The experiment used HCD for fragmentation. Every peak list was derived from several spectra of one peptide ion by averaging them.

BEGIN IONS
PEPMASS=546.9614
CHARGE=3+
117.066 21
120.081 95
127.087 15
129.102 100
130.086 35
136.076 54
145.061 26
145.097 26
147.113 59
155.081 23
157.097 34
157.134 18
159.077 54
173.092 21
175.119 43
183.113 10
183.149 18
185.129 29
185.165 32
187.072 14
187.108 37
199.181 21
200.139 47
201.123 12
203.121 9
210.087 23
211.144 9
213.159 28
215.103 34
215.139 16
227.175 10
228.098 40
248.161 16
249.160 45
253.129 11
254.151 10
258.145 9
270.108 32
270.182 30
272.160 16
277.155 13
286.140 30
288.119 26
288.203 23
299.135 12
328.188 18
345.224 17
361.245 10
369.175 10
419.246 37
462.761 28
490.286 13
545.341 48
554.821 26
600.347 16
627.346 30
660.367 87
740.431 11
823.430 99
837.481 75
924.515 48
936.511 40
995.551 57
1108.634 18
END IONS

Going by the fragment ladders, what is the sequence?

The precursor at m/z 546.9614 with charge 3+ has a neutral mass of 1637.862 Da.

y-ion series, C-terminus onward, starting at 19.018 (water plus a proton):
y1 147.113: +128.095 = K
y2 248.161: +101.048 = T
y3 361.245: +113.084 = L/I
y4 490.286: +129.041 = E
y5 627.346: +137.060 = H
y6 740.431: +113.085 = L/I
y7 837.481: +97.050 = P
y8 924.515: +87.034 = S
y9 995.551: +71.036 = A
y10 1108.634: +113.083 = L/I
Gap from the last y ion to MH+: 530.24 = a gap, left open

The steps fix {530.24}LASPLHELTK, where a mass stands for residues that they leave open. Any L could be I.

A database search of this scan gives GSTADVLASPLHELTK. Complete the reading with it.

530.24 Da is GSTADV, whose residues add up to 530.234.
The whole peptide comes to 1637.862 Da, against 1637.862 measured.

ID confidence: 99%
Marked peaks:
117.066,a2
129.102,y1-H2O
130.086,y1-NH3
145.061,b2
147.113,y1
228.098,b3-H2O
248.161,y2
254.151,LAS-H2O internal
270.108,TAD-H2O internal
272.160,LAS internal
286.140,ADV internal
288.119,TAD internal
299.135,b4-H2O
328.188,DVL internal
361.245,y3
419.246,y7++
462.761,y8++
490.286,y4
554.821,y10++
627.346,y5
740.431,y6
837.481,y7
924.515,y8
995.551,y9
1108.634,y10